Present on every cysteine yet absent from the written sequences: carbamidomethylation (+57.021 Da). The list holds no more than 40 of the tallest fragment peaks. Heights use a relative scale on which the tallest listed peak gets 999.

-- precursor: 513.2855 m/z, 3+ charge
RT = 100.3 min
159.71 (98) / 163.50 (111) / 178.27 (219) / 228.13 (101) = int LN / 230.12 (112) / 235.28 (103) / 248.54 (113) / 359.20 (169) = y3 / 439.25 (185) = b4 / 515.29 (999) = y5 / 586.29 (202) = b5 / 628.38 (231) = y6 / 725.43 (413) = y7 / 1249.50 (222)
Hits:
1. PIDIM(ox)LNPLGVPSR, 90%
Calculated monoisotopic mass: 1536.8334 Da | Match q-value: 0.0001 | Protein: DNA-directed RNA polymerase subunit beta (rpoB, Q932F8) | Position in protein: 952-965 | Observed mass: 1536.835 Da | Order not shown by the fragments: P1-I4, L6-N7, G10-V11, P12-R14

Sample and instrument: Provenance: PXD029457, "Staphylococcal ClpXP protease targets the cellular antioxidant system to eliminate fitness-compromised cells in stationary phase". The sample comes from Staphylococcus aureus. The sample was digested using trypsin. The peptides were measured on Orbitrap Fusion Lumos.